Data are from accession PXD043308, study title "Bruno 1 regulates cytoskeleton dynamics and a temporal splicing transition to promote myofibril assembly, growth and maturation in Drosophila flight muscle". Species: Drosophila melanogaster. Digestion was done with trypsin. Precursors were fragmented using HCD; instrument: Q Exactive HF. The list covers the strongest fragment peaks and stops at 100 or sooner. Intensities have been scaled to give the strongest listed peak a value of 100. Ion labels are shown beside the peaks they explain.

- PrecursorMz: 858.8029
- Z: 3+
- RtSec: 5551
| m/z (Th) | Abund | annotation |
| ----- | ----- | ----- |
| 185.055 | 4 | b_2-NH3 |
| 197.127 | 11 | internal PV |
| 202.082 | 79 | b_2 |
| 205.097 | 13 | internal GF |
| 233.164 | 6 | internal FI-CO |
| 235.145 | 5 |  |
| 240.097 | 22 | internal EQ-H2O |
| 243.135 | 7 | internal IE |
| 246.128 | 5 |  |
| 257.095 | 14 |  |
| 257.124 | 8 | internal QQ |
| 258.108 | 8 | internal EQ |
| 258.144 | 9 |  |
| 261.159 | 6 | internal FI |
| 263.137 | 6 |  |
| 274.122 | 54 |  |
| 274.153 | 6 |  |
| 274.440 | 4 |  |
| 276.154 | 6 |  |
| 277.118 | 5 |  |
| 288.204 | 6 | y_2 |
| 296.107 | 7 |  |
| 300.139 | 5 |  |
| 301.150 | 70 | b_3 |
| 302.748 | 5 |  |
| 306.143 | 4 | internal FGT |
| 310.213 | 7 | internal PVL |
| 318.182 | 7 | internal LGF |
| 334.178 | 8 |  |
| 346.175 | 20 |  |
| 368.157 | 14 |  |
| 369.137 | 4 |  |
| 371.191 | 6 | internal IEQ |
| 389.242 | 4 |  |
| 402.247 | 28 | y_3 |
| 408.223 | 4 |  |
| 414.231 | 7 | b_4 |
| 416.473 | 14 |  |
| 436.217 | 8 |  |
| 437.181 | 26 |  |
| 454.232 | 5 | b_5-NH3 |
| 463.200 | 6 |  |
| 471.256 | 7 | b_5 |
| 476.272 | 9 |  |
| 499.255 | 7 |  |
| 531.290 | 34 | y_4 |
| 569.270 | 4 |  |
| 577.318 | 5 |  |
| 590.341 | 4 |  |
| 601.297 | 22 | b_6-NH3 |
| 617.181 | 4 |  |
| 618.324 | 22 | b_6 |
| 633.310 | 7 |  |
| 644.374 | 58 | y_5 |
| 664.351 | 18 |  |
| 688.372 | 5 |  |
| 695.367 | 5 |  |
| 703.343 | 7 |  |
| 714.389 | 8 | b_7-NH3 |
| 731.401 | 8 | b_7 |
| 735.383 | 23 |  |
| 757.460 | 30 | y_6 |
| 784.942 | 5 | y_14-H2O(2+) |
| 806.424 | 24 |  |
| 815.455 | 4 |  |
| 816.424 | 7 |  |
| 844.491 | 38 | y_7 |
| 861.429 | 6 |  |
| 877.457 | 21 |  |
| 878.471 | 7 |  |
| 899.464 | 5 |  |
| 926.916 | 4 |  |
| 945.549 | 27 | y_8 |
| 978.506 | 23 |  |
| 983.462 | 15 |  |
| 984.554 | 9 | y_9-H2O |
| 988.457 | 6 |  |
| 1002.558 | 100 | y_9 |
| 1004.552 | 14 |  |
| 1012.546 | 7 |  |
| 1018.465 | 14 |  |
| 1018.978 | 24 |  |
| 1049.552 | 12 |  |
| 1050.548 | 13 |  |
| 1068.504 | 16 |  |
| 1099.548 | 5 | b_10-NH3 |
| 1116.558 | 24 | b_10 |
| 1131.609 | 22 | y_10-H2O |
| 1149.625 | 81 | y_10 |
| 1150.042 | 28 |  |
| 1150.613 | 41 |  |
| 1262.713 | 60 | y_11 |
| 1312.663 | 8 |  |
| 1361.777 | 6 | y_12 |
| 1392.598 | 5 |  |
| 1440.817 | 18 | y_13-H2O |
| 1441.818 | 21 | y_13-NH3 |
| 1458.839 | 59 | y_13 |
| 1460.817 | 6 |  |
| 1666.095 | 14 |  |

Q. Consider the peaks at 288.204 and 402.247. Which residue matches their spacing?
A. Taking the difference yields 114.043, in agreement with asparagine (N), residue mass 114.043.

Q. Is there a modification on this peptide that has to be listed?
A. No modification to report.

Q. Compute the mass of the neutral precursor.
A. 2573.387 Da, which is the difference m/z − 1.00728 multiplied by 3.

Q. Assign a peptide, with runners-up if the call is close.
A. {"SNVLGFIEQQPVLFGTSILENIR": "99%"}

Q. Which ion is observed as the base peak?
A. Identity of m/z 1002.558: y_9 - the last 9 residues (GTSILENIR), charge 1+.

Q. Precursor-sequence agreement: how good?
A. Calc. m/z 858.8024, error +0.6 ppm.